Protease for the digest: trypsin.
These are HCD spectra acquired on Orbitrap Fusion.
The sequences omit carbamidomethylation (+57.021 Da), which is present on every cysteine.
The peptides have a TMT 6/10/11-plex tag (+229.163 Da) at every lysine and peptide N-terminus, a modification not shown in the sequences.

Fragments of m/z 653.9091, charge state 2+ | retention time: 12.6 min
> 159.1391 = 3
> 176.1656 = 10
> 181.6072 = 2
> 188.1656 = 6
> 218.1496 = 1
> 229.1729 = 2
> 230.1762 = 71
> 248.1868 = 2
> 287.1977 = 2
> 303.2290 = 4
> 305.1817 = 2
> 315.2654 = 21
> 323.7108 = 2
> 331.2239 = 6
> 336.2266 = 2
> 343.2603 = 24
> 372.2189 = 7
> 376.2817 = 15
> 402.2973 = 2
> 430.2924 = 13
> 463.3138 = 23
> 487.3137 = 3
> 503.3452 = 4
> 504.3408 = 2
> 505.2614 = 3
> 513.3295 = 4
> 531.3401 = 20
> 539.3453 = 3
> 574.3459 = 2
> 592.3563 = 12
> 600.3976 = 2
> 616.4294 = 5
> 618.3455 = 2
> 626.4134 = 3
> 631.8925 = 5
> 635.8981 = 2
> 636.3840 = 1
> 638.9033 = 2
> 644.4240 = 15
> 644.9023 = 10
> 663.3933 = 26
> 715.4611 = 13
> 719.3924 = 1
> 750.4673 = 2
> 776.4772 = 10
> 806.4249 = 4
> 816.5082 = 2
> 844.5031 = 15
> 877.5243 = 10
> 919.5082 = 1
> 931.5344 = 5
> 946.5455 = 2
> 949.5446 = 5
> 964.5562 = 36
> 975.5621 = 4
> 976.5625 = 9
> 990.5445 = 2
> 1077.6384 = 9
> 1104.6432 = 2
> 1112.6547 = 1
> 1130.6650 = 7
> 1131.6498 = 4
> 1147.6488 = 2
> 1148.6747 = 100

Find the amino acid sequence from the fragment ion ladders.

At charge 2+, a precursor m/z of 653.9091 gives a neutral mass of 1305.804 Da.

y-ion series, C-terminus onward, starting at 19.018 (water plus a proton):
y1 376.2817: +357.2639 = K(+229.16)
y2 463.3138: +87.0321 = S
y3 592.3563: +129.0425 = E
y4 663.3933: +71.0370 = A
y5 776.4772: +113.0839 = L/I
y6 877.5243: +101.0471 = T
y7 964.5562: +87.0319 = S
Step from the last y ion to MH+: 342.25 = L/I with the terminal +229.16

Beginning at a proton (1.007), read the b ions from the N-terminus:
b1 343.2603: +342.2530 = L/I with the terminal +229.16
b2 430.2924: +87.0321 = S
b3 531.3401: +101.0477 = T
b4 644.4240: +113.0839 = L/I
b5 715.4611: +71.0371 = A
b6 844.5031: +129.0420 = E
b7 931.5344: +87.0313 = S
Difference between MH+ less water and the last b ion: 357.27 = K(+229.16)

Peptide matched to the spectrum: ISTIAESK, computed mass 1305.791 Da. Telling L from I takes more than these masses.

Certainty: very strong
Explained peaks: 376.2817 y1 +K, 463.3138 y2 +S, 592.3563 y3 +E, 663.3933 y4 +A, 776.4772 y5 +I, 877.5243 y6 +T, 964.5562 y7 +S, 343.2603 b1 +I, 430.2924 b2 +S, 531.3401 b3 +T, 644.4240 b4 +I, 715.4611 b5 +A, 844.5031 b6 +E, 931.5344 b7 +S, 574.3459 y3-H2O, 946.5455 y7-H2O, 513.3295 b3-H2O, 626.4134 b4-H2O, 315.2654 a1, 402.2973 a2, 503.3452 a3, 616.4294 a4, 816.5082 a6, 644.9023 parent-H2O^2